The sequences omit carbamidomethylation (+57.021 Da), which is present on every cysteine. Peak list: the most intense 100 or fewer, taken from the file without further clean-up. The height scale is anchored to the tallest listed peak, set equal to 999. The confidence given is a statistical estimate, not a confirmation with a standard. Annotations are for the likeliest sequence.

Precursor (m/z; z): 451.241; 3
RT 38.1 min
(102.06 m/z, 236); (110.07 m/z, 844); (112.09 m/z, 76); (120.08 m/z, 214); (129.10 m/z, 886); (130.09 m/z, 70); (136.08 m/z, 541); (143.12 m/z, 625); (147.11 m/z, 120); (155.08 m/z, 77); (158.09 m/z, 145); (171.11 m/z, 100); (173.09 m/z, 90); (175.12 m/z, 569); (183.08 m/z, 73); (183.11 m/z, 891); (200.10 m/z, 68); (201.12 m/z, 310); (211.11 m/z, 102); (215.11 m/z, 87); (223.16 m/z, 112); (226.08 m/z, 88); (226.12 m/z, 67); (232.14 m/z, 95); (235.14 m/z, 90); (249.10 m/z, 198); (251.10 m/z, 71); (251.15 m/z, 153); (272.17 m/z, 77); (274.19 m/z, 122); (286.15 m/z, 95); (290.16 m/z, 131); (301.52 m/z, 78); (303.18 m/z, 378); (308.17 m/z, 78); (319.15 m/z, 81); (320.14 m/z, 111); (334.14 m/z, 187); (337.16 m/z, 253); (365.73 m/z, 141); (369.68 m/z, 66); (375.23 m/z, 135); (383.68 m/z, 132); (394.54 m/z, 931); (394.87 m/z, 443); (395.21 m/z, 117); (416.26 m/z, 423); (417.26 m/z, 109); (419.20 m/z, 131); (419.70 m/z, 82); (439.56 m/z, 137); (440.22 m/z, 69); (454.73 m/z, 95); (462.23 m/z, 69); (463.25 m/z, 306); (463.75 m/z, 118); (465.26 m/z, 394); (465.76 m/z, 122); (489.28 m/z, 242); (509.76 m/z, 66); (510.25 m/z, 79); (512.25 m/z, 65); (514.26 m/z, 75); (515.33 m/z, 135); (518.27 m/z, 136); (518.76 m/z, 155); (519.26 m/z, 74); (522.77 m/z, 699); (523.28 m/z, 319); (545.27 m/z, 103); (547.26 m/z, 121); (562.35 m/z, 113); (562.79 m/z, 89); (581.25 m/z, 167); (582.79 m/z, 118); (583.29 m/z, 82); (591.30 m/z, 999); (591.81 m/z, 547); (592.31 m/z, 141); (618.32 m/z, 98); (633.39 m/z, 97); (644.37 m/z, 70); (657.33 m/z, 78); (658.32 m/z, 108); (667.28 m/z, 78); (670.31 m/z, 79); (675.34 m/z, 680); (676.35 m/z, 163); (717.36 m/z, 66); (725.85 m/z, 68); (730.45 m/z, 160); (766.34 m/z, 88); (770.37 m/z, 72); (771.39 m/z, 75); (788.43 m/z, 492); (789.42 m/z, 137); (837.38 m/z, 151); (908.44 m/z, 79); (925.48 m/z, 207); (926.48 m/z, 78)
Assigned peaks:
102.06: immonium E
110.07: immonium H
112.09: immonium R-17
143.12: a2
158.09: y1-17
171.11: b2
175.12: y1
215.11: y2-17
232.14: y2
286.15: y3-17
290.16: b3-18
303.18: y3
308.17: b3
394.54: y10(3+)
394.87: y10(3+)+i
395.21: y10(3+)+2i
416.26: y4
417.26: y4+i
419.20: b7(2+)
419.70: b7(2+)+i
465.26: y8(2+)
465.76: y8(2+)+i
514.26: y9-17(2+)
515.33: y5
522.77: y9(2+)
523.28: y9(2+)+i
582.79: y10-17(2+)
583.29: y10-17(2+)+i
591.30: y10(2+)
591.81: y10(2+)+i
592.31: y10(2+)+2i
644.37: y6
837.38: b7
Best candidate: GLHDREEVLAGR, almost certain, 99%
Explained intensity: 47%
Bond coverage: 9 of 11
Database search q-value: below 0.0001
Observed mass: 1350.701 Da
Order taken from the database: G1-L2, R5-E6

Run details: The sample material stems from Dreissena rostriformis bugensis. The sample: material: digestive gland. enzyme=trypsin. Note that the instrument was Q Exactive HF-X.